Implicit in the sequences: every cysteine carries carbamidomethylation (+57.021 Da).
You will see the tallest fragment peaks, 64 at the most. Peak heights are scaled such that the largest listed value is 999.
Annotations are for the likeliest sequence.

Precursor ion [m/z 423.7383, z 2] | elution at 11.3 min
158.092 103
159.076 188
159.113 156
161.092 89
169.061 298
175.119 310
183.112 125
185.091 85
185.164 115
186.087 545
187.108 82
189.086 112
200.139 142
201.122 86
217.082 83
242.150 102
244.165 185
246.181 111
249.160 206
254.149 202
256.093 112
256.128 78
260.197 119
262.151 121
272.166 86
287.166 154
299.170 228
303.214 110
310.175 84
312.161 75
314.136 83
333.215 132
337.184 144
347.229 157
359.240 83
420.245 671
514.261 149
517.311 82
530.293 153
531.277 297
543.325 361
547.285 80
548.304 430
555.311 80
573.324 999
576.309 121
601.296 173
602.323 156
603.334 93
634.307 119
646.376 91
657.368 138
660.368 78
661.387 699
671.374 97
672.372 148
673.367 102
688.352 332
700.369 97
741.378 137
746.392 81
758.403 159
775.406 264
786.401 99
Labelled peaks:
246.181 y2
333.215 y3
420.245 y4
548.304 y5
661.387 y6
186.087 b2
299.170 b3
514.261 b5
601.296 b6
700.369 b7
530.293 y5-H2O
531.277 y5-NH3
758.403 y7-NH3
169.061 b2-NH3
158.092 a2
672.372 a7
Match: ANLQSSVK - 0.99
Mods: none; Monoisotopic mass: 845.4607 Da; Error: +1.6 ppm; Intensity explained: 38%; Cleavages seen: 6 of 7; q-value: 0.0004; Residues whose order the peaks leave open: A1-N2

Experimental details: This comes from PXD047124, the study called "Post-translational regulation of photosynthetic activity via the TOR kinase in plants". Sampled organism(s): Nicotiana benthamiana. Recorded for this sample: material: leaf; treatment: biotin labelling; time: 2 h; extract: streptavidin enrichment of biotinylated proteins. The protein sample was treated with trypsin for digestion. How were the spectra acquired? On Q Exactive, using HCD.